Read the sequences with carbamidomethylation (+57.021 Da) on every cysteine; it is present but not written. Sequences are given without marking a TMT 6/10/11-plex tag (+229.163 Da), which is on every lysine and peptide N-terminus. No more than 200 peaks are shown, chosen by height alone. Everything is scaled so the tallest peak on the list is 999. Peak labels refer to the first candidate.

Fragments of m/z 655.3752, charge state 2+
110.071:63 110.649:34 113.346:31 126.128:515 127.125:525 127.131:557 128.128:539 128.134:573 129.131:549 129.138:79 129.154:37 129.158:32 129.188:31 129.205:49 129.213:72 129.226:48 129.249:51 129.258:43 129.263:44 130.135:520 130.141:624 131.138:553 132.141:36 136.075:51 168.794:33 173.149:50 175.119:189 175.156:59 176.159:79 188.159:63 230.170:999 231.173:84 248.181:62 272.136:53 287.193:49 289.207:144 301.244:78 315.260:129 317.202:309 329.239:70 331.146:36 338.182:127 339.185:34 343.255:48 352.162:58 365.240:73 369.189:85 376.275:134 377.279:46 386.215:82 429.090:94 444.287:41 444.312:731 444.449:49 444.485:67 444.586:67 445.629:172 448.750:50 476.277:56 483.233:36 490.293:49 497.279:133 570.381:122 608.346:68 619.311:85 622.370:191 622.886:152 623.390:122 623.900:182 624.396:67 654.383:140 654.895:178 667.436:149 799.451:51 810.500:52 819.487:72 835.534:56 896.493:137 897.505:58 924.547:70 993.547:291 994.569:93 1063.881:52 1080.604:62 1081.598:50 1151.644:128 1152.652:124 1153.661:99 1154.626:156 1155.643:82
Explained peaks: [(175.119, "y1 +R"), (386.215, "y3 +PN"), (799.451, "y7"), (896.493, "y8 +P"), (448.750, "y8(2+)"), (993.547, "y9 +P"), (497.279, "y9(2+)"), (317.202, "b1 +S"), (810.500, "b6"), (924.547, "b7 +N"), (272.136, "y2-17"), (369.189, "y3-17"), (483.233, "y4-17"), (289.207, "a1"), (230.170, "whole tag"), (126.128, "reporter ion"), (127.125, "reporter ion"), (127.131, "reporter ion"), (128.128, "reporter ion"), (128.134, "reporter ion"), (129.131, "reporter ion"), (129.138, "reporter ion"), (130.135, "reporter ion"), (130.141, "reporter ion"), (131.138, "reporter ion"), (132.141, "reporter ion+i"), (231.173, "whole tag+i")]
Match: SPPISVNPNR
Conf.: 0.99
Modified residues: only the fixed ones
Molecular formula: C54[13C]4H97N16[15N]O17
Theoretical neutral mass: 1308.7353 Da
Share of listed intensity explained: 58%
Bond coverage: 6 of 9
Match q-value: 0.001
Measured neutral mass: 1308.736 Da
Residues whose order the peaks leave open: I4-V6, P8-N9

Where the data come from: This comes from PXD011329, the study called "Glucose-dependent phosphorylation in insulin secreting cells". Sample origin: Rattus norvegicus. Conditions of this sample: strain: INS-1E; material: cell lysate; medium: Krebs-Ringer bicarbonate HEPES buffer; multiplexed conditions: high glucose 16.7 mM and low glucose 2.5 mM at 5, 30 and 60 min. The peptides come from proteins digested with trypsin. MS used: LTQ Orbitrap Elite.